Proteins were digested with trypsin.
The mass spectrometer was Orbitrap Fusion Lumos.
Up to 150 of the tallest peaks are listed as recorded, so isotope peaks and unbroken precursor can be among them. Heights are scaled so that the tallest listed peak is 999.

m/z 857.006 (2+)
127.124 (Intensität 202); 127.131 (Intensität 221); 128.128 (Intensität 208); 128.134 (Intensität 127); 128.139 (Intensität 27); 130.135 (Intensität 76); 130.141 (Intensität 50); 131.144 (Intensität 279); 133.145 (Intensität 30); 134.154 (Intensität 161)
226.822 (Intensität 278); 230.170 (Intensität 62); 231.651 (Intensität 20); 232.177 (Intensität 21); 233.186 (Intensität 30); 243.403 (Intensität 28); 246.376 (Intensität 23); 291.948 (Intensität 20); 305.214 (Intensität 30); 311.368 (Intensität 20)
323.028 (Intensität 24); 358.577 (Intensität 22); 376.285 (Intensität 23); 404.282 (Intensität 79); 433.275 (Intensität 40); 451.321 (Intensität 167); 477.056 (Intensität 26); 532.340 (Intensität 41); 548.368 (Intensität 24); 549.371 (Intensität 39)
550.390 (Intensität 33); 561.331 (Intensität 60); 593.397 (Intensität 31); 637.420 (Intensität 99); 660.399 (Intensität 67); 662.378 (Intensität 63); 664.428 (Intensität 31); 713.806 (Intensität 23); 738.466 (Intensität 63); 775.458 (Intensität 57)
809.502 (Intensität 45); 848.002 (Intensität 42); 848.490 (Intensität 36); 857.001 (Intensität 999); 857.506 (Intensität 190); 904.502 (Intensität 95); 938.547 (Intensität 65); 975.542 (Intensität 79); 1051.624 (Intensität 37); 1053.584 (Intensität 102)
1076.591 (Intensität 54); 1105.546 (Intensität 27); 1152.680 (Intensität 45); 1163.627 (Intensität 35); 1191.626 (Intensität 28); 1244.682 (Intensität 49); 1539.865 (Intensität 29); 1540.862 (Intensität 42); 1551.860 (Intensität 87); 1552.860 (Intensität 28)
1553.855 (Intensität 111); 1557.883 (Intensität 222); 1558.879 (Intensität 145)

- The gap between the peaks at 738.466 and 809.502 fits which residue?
  It works out to 71.036, which fits alanine (A) (residue mass 71.037).

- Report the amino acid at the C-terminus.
  Lysine, i.e. K.

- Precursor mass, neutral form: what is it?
  In daltons, 1711.997, from (m/z − 1.00728) × 2.

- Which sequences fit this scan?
  (+304.21)-GAQTIEATSVK(+304.21) (prob. 99%)

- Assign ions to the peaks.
  451.32 y(1)
550.39 y(2)
637.42 y(3)
738.47 y(4)
809.50 y(5)
938.55 y(6)
1051.62 y(7)
1152.68 y(8)
433.28 b(2)
561.33 b(3)
662.38 b(4)
775.46 b(5)
904.50 b(6)
975.54 b(7)
1076.59 b(8)
1163.63 b(9)
1244.68 b(10)-18
848.00 precursor-18^2
848.49 precursor-17^2
857.00 precursor^2
305.21 cleaved tag
127.12 reporter ion
127.13 reporter ion
128.13 reporter ion
128.13 reporter ion
128.14 reporter ion
130.14 reporter ion
130.14 reporter ion
131.14 reporter ion
133.15 reporter ion
134.15 reporter ion
857.51 precursor^2 M+1

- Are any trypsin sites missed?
  Missed cleavages: none.

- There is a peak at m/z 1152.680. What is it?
  m/z 1152.680 represents y(8), namely the last 8 residues (TIEATSVK), charge 1+.